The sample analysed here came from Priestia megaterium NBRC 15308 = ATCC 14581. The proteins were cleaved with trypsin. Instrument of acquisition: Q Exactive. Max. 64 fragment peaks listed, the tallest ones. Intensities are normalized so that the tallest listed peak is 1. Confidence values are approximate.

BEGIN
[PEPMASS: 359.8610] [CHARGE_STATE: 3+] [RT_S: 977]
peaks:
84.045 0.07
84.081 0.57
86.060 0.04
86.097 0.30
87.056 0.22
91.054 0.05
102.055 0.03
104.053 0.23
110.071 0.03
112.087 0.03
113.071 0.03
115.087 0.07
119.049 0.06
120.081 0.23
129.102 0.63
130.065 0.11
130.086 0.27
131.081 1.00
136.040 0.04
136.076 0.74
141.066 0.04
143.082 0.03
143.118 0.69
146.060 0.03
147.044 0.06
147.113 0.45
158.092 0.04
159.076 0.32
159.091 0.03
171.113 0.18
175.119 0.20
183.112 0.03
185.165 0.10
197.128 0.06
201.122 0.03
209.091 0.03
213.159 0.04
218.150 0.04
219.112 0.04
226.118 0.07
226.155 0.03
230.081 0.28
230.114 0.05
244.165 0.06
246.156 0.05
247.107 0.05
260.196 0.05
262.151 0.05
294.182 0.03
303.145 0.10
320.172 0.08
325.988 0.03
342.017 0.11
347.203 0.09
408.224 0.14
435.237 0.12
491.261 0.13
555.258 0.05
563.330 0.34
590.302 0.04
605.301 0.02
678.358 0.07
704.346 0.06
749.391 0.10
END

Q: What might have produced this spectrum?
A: SAAVADYRPK
Confidence: 0.99

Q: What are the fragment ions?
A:
a2 131.081
Imm-Y 136.076
y1-H2O 129.102
Imm-K-NH3 84.081
y1 147.113
y4 563.330
b2 159.076
y1-NH3 130.086
y6 749.391
y5 678.358
y2 244.165
b3 230.114
b2-H2O 141.066
Imm-R-NH3 112.087
y2-H2O 226.155

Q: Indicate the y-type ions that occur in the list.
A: y1, y2, y4, y5 and y6.

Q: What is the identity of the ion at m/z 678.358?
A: Assignment for m/z 678.358: y5, i.e. the last 5 residues (DYRPK), charge 1+.